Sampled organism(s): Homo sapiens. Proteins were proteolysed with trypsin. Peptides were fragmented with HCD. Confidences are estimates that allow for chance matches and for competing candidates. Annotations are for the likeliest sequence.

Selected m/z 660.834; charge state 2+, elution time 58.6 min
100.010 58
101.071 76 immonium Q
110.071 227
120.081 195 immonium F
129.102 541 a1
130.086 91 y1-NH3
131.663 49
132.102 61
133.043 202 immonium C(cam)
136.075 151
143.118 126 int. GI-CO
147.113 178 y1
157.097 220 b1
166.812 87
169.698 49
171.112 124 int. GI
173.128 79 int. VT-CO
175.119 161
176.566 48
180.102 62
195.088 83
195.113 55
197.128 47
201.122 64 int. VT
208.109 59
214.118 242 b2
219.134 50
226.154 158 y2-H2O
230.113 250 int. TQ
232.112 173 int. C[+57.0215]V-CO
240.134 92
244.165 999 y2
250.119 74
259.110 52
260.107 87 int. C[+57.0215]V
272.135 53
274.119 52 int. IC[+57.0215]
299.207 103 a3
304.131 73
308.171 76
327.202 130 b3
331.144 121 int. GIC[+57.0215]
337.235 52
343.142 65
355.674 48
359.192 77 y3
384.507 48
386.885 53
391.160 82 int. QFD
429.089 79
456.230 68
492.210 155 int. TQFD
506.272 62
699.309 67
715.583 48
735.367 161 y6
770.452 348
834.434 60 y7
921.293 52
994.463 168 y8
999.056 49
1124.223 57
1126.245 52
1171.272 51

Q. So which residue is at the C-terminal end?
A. Lysine (K)

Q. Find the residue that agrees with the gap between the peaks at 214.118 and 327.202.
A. The gap equals 113.084 and corresponds to leucine or isoleucine (L/I), which has a residue mass of 113.084.

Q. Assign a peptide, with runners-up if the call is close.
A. [+43.0058]-LGIC[+57.0215]VTQFDPK [99%]

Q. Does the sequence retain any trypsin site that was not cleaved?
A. Missed cleavages: none.